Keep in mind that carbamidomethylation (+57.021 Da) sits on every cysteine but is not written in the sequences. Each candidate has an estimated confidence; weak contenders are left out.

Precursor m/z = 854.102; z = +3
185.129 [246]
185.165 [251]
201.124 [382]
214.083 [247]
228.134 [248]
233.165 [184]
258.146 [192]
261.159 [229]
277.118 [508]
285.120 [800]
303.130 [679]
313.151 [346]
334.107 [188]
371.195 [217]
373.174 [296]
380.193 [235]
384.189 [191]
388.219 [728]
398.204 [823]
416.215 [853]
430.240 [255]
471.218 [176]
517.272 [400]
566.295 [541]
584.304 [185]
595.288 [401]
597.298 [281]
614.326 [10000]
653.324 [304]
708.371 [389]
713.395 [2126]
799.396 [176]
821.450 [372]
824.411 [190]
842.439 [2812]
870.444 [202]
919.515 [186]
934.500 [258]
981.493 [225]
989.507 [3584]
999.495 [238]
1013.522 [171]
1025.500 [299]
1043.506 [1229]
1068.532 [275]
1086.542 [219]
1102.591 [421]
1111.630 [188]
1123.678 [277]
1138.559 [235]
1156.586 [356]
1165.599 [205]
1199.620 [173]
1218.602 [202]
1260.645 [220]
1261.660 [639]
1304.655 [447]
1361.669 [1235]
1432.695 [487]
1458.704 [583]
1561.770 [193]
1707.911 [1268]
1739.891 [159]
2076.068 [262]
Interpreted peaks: y4 430.24; y5 +S 517.27; y6 +P 614.33; y7 +V 713.40; y8 +E 842.44; y9 +F 989.51; y10 +L 1102.59; y12 +SD 1304.66; y13 +G 1361.67; b4 303.13; b5 +L 416.22; b9 799.40; b12 +SLS 1086.54; b13 +I 1199.62; b16 +GSD 1458.70; y6-NH3 597.30; y23-NH3 2+ 1156.59; b3-H2O 214.08; b4-H2O 285.12; b5-H2O 398.20; b11-H2O 981.49; b12-H2O 1068.53; a5 388.22; internal AL 185.13; internal SL 201.12; internal LF-CO 233.17; internal SIG 258.15; internal LF 261.16; internal FE 277.12; internal PSQ 313.15; internal IGSD 373.17; internal PSQA 384.19; internal PSQAS 471.22; internal PSQASL 584.30
Candidate: GSSALPSQASLSIGSDLFEVPSGPTR, 0.99
PTMs: none
Theoretical neutral mass: 2559.2817 Da
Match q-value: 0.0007
Protein's organism: Danio rerio
Neutral mass: 2559.284 Da

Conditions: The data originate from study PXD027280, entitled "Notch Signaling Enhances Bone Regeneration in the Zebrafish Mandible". Biological source: Danio rerio. The sample: material: regenerating mandible tissue. Proteins were proteolysed with trypsin. Note that the instrument was Q Exactive HF. Fragment m/z values are singly charged equivalents where a charge could be assigned, and as recorded otherwise.